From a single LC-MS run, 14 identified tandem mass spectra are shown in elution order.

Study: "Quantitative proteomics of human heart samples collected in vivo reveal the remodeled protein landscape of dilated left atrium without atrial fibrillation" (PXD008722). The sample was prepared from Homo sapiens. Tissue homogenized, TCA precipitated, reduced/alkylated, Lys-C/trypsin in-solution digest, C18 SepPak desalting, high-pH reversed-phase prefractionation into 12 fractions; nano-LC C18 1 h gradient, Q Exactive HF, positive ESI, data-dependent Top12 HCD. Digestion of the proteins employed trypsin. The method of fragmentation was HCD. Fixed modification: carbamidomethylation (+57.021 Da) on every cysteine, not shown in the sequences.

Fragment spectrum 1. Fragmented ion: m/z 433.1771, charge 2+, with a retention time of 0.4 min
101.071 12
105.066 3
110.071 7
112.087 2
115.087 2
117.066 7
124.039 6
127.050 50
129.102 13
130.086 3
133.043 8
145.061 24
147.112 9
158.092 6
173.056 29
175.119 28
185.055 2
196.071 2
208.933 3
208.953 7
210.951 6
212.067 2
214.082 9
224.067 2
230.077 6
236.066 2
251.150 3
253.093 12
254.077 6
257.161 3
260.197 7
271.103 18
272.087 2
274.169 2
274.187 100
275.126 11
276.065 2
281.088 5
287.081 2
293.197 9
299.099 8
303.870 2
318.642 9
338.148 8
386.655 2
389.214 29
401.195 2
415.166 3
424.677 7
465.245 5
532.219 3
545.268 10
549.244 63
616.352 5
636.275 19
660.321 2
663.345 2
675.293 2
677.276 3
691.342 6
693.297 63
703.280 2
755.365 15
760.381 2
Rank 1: GDGSCDVR (almost certain)
Chemical formula: C31H52N12O15S; Monoisotopic mass: 864.3396 Da; Precursor mass error: +0.1 ppm; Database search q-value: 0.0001; Order taken from the database: G1-D2
Interpreted peaks: 175.119: y1+ | 274.187: y2+ | 389.214: y3+ | 549.244: y4+ | 275.126: y4++ | 636.275: y5+ | 318.642: y5++ | 693.297: y6+ | 173.056: b2+ | 230.077: b3+ | 158.092: y1-NH3+ | 257.161: y2-NH3+ | 532.219: y4-NH3+ | 675.293: y6-H2O+ | 338.148: y6-H2O++ | 212.067: b3-H2O+ | 299.099: b4-H2O+ | 145.061: a2+ | 276.065: int(CD) | 112.087: Imm-R-NH3 | 133.043: Imm-C(cam)

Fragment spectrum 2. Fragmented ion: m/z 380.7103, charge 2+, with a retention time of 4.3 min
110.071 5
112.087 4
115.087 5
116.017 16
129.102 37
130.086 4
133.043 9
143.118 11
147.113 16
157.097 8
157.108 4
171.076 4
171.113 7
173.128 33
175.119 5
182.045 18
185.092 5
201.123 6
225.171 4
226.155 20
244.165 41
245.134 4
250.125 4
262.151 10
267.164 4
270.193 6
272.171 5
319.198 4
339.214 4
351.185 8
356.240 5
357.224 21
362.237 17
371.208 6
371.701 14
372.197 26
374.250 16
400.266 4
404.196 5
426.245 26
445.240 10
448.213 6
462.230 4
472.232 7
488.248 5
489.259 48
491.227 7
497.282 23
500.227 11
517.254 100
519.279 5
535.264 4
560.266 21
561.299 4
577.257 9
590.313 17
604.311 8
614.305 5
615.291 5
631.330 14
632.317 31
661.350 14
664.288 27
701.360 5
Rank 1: VGRM[Oxidation]GPK (highly likely)
Chemical formula: C31H57N11O9S; Monoisotopic mass: 759.4061 Da; Precursor mass error: -0.1 ppm; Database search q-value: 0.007; Order taken from the database: R3-G5
Interpreted peaks: 147.113: y1+ | 244.165: y2+ | 661.350: y6+ | 157.097: b2+ | 517.254: b5+ | 614.305: b6+ | 130.086: y1-NH3+ | 226.155: y2-H2O+ | 500.227: b5-NH3+ | 250.125: b5-H2O++ | 129.102: a2+ | 489.259: a5+ | 371.701: prec-H2O++ | 372.197: prec-NH3++ | 112.087: Imm-R-NH3

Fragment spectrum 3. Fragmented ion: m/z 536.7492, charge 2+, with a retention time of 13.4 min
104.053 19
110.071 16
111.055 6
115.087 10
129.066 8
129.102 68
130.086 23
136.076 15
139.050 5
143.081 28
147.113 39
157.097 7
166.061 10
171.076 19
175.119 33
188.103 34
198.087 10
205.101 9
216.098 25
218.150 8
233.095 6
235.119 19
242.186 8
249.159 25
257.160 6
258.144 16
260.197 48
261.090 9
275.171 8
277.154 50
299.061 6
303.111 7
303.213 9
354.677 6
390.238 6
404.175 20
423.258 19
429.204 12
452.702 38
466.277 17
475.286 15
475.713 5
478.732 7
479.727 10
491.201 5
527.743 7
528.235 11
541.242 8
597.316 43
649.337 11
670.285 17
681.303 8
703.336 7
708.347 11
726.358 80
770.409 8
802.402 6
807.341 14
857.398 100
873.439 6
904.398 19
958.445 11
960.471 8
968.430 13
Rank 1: NTMEMYKR (almost certain)
Chemical formula: C44H73N13O14S2; Monoisotopic mass: 1071.4841 Da; Precursor mass error: -0.3 ppm; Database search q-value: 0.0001; Order taken from the database: none
Interpreted peaks: 175.119: y1+ | 303.213: y2+ | 466.277: y3+ | 597.316: y4+ | 726.358: y5+ | 857.398: y6+ | 429.204: y6++ | 958.445: y7+ | 479.727: y7++ | 216.098: b2+ | 708.347: y5-H2O+ | 354.677: y5-H2O++ | 198.087: b2-H2O+ | 188.103: a2+ | 527.743: prec-H2O++ | 528.235: prec-NH3++ | 104.053: Imm-M | 136.076: Imm-Y

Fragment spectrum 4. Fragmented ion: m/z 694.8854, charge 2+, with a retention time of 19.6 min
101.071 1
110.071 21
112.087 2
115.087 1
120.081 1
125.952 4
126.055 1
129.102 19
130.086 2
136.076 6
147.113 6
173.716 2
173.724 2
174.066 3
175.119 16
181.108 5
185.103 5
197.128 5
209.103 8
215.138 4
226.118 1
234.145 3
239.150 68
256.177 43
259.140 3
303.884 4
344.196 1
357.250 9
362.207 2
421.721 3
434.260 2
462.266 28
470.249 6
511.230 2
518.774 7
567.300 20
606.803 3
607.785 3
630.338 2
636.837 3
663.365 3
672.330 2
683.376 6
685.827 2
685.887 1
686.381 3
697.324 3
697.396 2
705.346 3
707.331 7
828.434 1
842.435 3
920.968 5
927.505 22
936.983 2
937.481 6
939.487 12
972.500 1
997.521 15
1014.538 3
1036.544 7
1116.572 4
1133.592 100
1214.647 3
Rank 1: VRPPPPPADSVTR (almost certain)
Chemical formula: C61H101N19O18; Monoisotopic mass: 1387.7572 Da; Precursor mass error: -0.7 ppm; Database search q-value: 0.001; Order taken from the database: V1-R2, P6-D9, V11-T12
Interpreted peaks: 175.119: y1+ | 462.266: y4+ | 842.435: y8+ | 421.721: y8++ | 939.487: y9+ | 470.249: y9++ | 1036.544: y10+ | 518.774: y10++ | 1133.592: y11+ | 567.300: y11++ | 256.177: b2+ | 927.505: b9+ | 1014.538: b10+ | 1214.647: b12+ | 259.140: y2-NH3+ | 1116.572: y11-NH3+ | 636.837: y12-NH3++ | 239.150: b2-NH3+ | 112.087: Imm-R-NH3

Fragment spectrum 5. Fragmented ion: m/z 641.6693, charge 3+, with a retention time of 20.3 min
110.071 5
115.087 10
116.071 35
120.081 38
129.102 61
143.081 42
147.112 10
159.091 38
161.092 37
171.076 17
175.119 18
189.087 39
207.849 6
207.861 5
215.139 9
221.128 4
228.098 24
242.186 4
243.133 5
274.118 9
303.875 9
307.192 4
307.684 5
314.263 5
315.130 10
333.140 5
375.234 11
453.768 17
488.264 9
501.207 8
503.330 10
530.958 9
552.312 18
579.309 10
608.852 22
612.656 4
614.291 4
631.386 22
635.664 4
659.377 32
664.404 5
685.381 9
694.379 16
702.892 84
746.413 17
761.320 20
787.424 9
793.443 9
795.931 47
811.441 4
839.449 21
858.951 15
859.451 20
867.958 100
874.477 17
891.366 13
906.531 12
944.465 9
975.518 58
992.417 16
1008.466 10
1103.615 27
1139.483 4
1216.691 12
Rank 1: STGSWSTLKTQDQKTVR (almost certain)
Chemical formula: C81H135N25O29; Monoisotopic mass: 1921.9858 Da; Precursor mass error: +0.2 ppm; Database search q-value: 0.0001; Order taken from the database: T15-V16
Interpreted peaks: 175.119: y1+ | 375.234: y3+ | 503.330: y4+ | 631.386: y5+ | 746.413: y6+ | 874.477: y7+ | 975.518: y8+ | 488.264: y8++ | 1103.615: y9+ | 552.312: y9++ | 1216.691: y10+ | 608.852: y10++ | 659.377: y11++ | 702.892: y12++ | 795.931: y13++ | 839.449: y14++ | 867.958: y15++ | 612.656: y16+++ | 189.087: b2+ | 333.140: b4+ | 307.192: y5-H2O++ | 307.684: y5-NH3++ | 694.379: y12-NH3++ | 787.424: y13-NH3++ | 858.951: y15-H2O++ | 859.451: y15-NH3++ | 171.076: b2-H2O+ | 228.098: b3-H2O+ | 315.130: b4-H2O+ | 501.207: b5-H2O+ | 161.092: a2+ | 635.664: prec-H2O+++ | 215.139: int(TL) | 242.186: int(LK) | 274.118: int(SW) | 159.091: Imm-W

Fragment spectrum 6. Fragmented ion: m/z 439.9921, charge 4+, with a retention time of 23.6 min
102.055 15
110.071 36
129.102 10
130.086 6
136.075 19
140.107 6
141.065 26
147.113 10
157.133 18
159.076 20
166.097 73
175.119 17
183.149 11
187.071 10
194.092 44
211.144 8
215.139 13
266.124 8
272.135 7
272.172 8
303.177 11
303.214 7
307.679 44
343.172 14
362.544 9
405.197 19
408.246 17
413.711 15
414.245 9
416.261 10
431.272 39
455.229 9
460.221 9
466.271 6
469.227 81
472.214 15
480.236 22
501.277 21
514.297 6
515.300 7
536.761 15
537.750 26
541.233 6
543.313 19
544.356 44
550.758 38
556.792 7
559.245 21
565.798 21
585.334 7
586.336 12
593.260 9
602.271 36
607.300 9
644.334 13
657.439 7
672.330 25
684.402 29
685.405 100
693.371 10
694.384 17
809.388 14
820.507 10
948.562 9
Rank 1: RDAESIHQYLLQRK (almost certain)
Chemical formula: C76H125N25O23; Monoisotopic mass: 1755.9380 Da; Precursor mass error: +0.7 ppm; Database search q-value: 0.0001; Order taken from the database: R1-D2
Interpreted peaks: 147.113: y1+ | 303.214: y2+ | 431.272: y3+ | 544.356: y4+ | 657.439: y5+ | 820.507: y6+ | 948.562: y7+ | 543.313: y8++ | 362.544: y8+++ | 272.135: b2+ | 343.172: b3+ | 472.214: b4+ | 559.245: b5+ | 672.330: b6+ | 809.388: b7+ | 405.197: b7++ | 469.227: b8++ | 550.758: b9++ | 607.300: b10++ | 129.102: y1-H2O+ | 130.086: y1-NH3+ | 414.245: y3-NH3+ | 466.271: y7-NH3++ | 541.233: b5-H2O+ | 460.221: b8-H2O++ | 644.334: a6+ | 102.055: Imm-E | 110.071: Imm-H | 136.075: Imm-Y

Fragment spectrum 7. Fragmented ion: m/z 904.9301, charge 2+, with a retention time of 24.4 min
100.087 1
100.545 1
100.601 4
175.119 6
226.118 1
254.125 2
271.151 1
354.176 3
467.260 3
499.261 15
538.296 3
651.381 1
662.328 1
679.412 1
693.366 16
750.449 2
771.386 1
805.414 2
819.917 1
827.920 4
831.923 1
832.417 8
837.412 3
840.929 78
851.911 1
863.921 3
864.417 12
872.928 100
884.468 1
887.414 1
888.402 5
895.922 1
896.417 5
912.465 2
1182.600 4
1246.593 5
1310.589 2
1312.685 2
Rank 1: NRLDYHISVQNM[Oxidation]M[Oxidation]R (highly likely)
Chemical formula: C74H121N25O24S2; Monoisotopic mass: 1807.8458 Da; Precursor mass error: -0.1 ppm; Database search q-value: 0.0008; Order taken from the database: N1-R2, L3-D4, H6-I7, S8-M13
Interpreted peaks: 175.119: y1+ | 1310.589: y10+ | 271.151: b2+ | 499.261: b4+ | 662.328: b5+ | 912.465: b7+ | 1246.593: y10-CH4SO+ | 254.125: b2-NH3+ | 884.468: a7+ | 872.928: prec-CH4SO++ | 895.922: prec-H2O++ | 896.417: prec-NH3++

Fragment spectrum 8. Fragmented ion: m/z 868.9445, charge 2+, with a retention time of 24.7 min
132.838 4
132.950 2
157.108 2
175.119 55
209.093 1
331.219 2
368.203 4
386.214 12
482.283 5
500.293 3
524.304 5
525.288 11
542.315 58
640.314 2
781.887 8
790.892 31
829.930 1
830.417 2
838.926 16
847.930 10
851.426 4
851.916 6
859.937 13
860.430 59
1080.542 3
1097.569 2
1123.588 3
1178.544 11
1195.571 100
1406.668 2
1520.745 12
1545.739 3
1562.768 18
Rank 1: REYLLQYNDPNRR (highly likely)
Chemical formula: C75H117N25O23; Monoisotopic mass: 1735.8754 Da; Precursor mass error: -0.6 ppm; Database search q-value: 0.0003; Order taken from the database: E2-N8, P10-N11
Interpreted peaks: 175.119: y1+ | 331.219: y2+ | 542.315: y4+ | 790.892: y12++ | 1080.542: b8+ | 1195.571: b9+ | 1406.668: b11+ | 1562.768: b12+ | 781.887: b12++ | 157.108: y1-H2O+ | 524.304: y4-H2O+ | 525.288: y4-NH3+ | 640.314: y5-NH3+ | 1178.544: b9-NH3+ | 1545.739: b12-NH3+ | 859.937: prec-H2O++ | 860.430: prec-NH3++ | 368.203: int(PNR)

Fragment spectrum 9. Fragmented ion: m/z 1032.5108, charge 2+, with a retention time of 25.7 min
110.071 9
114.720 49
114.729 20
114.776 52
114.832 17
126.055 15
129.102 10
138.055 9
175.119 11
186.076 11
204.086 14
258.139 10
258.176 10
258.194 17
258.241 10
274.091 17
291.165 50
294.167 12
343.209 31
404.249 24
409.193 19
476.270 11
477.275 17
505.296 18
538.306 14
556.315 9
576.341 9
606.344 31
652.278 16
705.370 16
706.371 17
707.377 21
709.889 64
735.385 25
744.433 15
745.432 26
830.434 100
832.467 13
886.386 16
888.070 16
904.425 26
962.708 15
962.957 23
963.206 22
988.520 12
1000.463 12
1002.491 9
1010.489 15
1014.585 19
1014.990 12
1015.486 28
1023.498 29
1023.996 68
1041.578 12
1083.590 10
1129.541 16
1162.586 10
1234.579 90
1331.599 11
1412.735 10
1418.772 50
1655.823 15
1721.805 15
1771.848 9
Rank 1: HRDGGEALVSPDGTVTEAPR (highly likely)
Chemical formula: C85H138N28O32; Monoisotopic mass: 2063.0032 Da; Precursor mass error: +1.9 ppm; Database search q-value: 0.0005; Order taken from the database: H1-R2, G4-E6, A7-V9, S10-D12, G13-E17, A18-P19
Interpreted peaks: 175.119: y1+ | 343.209: y3+ | 830.434: y8+ | 1129.541: y11+ | 1412.735: y14+ | 1655.823: y17+ | 294.167: b2+ | 409.193: b3+ | 652.278: b6+ | 1234.579: b12+ | 1721.805: b17+ | 1023.498: prec-H2O++ | 1023.996: prec-NH3++ | 110.071: Imm-H

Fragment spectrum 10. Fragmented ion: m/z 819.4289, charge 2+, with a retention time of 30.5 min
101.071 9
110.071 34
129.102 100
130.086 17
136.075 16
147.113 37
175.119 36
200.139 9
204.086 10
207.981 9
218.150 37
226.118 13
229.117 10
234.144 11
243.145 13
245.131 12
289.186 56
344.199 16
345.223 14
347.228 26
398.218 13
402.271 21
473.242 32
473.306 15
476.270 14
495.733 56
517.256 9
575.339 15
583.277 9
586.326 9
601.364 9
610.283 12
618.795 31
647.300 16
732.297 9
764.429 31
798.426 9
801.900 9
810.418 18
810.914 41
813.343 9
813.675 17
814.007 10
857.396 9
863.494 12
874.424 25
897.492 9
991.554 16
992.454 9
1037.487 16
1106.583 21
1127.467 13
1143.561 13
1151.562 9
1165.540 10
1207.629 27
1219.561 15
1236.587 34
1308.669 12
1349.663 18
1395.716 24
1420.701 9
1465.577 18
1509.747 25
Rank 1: KNSTTDQVYQAIAAK (almost certain)
Chemical formula: C70H116N20O25; Monoisotopic mass: 1636.8420 Da; Precursor mass error: +0.7 ppm; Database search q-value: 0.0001; Order taken from the database: none
Interpreted peaks: 147.113: y1+ | 218.150: y2+ | 289.186: y3+ | 402.271: y4+ | 473.306: y5+ | 601.364: y6+ | 764.429: y7+ | 863.494: y8+ | 991.554: y9+ | 1106.583: y10+ | 1207.629: y11+ | 1308.669: y12+ | 1395.716: y13+ | 1509.747: y14+ | 243.145: b2+ | 647.300: b6+ | 874.424: b8+ | 1037.487: b9+ | 1165.540: b10+ | 583.277: b10++ | 1236.587: b11+ | 618.795: b11++ | 1349.663: b12+ | 1420.701: b13+ | 129.102: y1-H2O+ | 130.086: y1-NH3+ | 200.139: y2-H2O+ | 226.118: b2-NH3+ | 857.396: b8-NH3+ | 1219.561: b11-NH3+ | 610.283: b11-NH3++ | 810.418: prec-H2O++ | 810.914: prec-NH3++ | 101.071: Imm-Q | 136.075: Imm-Y

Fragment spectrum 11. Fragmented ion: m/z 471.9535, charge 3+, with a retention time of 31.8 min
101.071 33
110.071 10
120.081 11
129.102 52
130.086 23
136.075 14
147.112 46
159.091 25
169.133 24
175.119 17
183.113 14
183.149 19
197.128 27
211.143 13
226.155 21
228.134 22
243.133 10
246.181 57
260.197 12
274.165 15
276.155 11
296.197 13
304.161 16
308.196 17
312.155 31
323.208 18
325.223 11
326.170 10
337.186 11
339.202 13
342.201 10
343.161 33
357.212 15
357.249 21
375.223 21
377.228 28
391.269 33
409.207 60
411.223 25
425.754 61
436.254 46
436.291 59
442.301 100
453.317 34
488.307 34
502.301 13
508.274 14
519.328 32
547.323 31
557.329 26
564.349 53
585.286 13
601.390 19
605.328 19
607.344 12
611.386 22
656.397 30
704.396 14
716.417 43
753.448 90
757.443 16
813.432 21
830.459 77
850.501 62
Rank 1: KPPLQPPVDPVVK (almost certain)
Chemical formula: C67H112N16O17; Monoisotopic mass: 1412.8391 Da; Precursor mass error: -0.3 ppm; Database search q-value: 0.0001; Order taken from the database: K1-P2, P10-V11
Interpreted peaks: 147.112: y1+ | 246.181: y2+ | 442.301: y4+ | 557.329: y5+ | 656.397: y6+ | 753.448: y7+ | 377.228: y7++ | 850.501: y8+ | 425.754: y8++ | 226.155: b2+ | 323.208: b3+ | 436.291: b4+ | 564.349: b5+ | 129.102: y1-H2O+ | 130.086: y1-NH3+ | 547.323: b5-NH3+ | 274.165: b5-NH3++ | 296.197: int(PVV) | 308.196: int(PPL) | 312.155: int(PVD) | 339.202: int(PLQ) | 409.207: int(PPVD) | 411.223: int(VDPV) | 436.254: int(PPLQ) | 508.274: int(PVDPV) | 605.328: int(PPVDPV) | 607.344: int(PVDPVV) | 101.071: Imm-Q

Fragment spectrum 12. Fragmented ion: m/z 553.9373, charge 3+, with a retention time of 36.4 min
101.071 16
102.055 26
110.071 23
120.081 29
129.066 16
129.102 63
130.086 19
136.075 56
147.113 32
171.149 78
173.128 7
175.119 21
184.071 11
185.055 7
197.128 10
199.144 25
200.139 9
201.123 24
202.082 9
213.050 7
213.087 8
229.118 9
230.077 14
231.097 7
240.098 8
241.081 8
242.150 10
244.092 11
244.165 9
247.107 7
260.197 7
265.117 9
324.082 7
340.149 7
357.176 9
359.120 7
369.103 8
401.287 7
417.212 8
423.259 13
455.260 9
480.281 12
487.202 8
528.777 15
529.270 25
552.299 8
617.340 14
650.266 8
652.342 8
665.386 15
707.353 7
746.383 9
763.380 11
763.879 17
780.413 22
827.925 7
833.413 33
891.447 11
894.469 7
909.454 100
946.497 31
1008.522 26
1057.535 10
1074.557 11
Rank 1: NDQDIQLSEHFSVK (almost certain)
Chemical formula: C71H110N20O26; Monoisotopic mass: 1658.7900 Da; Precursor mass error: +0.0 ppm; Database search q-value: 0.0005; Order taken from the database: N1-D2, Q3-I5, F11-V13
Interpreted peaks: 147.113: y1+ | 480.281: y4+ | 617.340: y5+ | 746.383: y6+ | 833.413: y7+ | 417.212: y7++ | 946.497: y8+ | 1074.557: y9+ | 230.077: b2+ | 129.102: y1-H2O+ | 130.086: y1-NH3+ | 1057.535: y9-NH3+ | 528.777: y9-H2O++ | 529.270: y9-NH3++ | 707.353: y12-NH3++ | 213.050: b2-NH3+ | 202.082: a2+ | 357.176: int(QDI) | 359.120: int(DQD) | 101.071: Imm-Q | 102.055: Imm-E | 110.071: Imm-H | 120.081: Imm-F
Likely co-fragmented peptide: VVEDIEYLK (2+), giving 199.144: b2+ | 260.197: y2+ | 423.259: y3+ | 552.299: y4+ | 665.386: y5+ | 780.413: y6+ | 909.454: y7+ | 1008.522: y8+

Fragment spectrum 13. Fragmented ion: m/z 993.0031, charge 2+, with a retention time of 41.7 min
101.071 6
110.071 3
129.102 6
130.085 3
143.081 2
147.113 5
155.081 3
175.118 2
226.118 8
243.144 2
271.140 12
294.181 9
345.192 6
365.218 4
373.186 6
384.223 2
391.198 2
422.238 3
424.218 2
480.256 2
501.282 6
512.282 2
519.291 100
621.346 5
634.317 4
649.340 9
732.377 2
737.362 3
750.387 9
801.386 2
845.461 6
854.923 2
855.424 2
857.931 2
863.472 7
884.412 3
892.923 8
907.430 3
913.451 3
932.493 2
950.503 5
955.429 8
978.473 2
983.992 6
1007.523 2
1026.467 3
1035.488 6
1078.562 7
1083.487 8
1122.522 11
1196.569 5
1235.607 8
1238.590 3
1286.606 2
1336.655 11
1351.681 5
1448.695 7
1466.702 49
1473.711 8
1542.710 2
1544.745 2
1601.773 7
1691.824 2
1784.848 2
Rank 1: AAQIGAHTLSGACLDPGAFK (almost certain)
Chemical formula: C86H137N25O27S; Monoisotopic mass: 1983.9836 Da; Precursor mass error: +4.0 ppm; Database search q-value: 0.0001; Order taken from the database: none
Interpreted peaks: 147.113: y1+ | 294.181: y2+ | 365.218: y3+ | 422.238: y4+ | 519.291: y5+ | 634.317: y6+ | 907.430: y8+ | 978.473: y9+ | 1035.488: y10+ | 1122.522: y11+ | 1235.607: y12+ | 1336.655: y13+ | 1473.711: y14+ | 737.362: y14++ | 1544.745: y15+ | 1601.773: y16+ | 801.386: y16++ | 857.931: y17++ | 143.081: b2+ | 271.140: b3+ | 384.223: b4+ | 512.282: b6+ | 649.340: b7+ | 750.387: b8+ | 863.472: b9+ | 950.503: b10+ | 1007.523: b11+ | 1078.562: b12+ | 1238.590: b13+ | 1351.681: b14+ | 1466.702: b15+ | 1691.824: b18+ | 129.102: y1-H2O+ | 130.085: y1-NH3+ | 913.451: y18-NH3++ | 424.218: b5-NH3+ | 732.377: b8-H2O+ | 845.461: b9-H2O+ | 932.493: b10-H2O+ | 1448.695: b15-H2O+ | 243.144: a3+ | 621.346: a7+ | 983.992: prec-H2O++ | 155.081: int(PG) | 226.118: int(PGA) | 373.186: int(PGAF) | 101.071: Imm-Q | 110.071: Imm-H

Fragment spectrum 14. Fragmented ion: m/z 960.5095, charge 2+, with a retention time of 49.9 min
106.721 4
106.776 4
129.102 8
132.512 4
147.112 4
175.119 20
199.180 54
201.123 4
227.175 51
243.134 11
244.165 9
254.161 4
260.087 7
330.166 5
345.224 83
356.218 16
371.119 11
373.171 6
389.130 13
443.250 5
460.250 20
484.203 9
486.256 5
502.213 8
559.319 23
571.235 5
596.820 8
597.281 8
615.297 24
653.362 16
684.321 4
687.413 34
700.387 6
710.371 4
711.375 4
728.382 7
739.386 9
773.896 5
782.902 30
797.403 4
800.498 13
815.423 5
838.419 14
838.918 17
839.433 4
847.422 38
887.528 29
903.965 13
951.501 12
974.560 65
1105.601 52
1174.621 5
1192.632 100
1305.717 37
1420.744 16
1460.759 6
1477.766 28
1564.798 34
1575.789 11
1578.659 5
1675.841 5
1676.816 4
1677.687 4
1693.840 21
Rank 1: LLESGDLSMSSIKVDGIR (almost certain)
Chemical formula: C81H142N22O29S; Monoisotopic mass: 1919.0034 Da; Precursor mass error: +0.6 ppm; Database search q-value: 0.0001; Order taken from the database: G16-I17
Interpreted peaks: 175.119: y1+ | 345.224: y3+ | 460.250: y4+ | 559.319: y5+ | 687.413: y6+ | 800.498: y7+ | 887.528: y8+ | 974.560: y9+ | 1105.601: y10+ | 1192.632: y11+ | 596.820: y11++ | 1305.717: y12+ | 653.362: y12++ | 1420.744: y13+ | 1477.766: y14+ | 739.386: y14++ | 1564.798: y15+ | 782.902: y15++ | 1693.840: y16+ | 847.422: y16++ | 903.965: y17++ | 227.175: b2+ | 356.218: b3+ | 443.250: b4+ | 615.297: b6+ | 728.382: b7+ | 1460.759: b14+ | 1575.789: b15+ | 1174.621: y11-H2O+ | 773.896: y15-H2O++ | 1675.841: y16-H2O+ | 1676.816: y16-NH3+ | 838.419: y16-H2O++ | 597.281: b6-H2O+ | 710.371: b7-H2O+ | 797.403: b8-H2O+ | 199.180: a2+ | 700.387: a7+ | 951.501: prec-H2O++ | 201.123: int(LS) | 243.134: int(LE) | 260.087: int(SGD) | 330.166: int(LES) | 373.171: int(SGDL) | 389.130: int(ESGD) | 838.918: y16-H2O++ 13C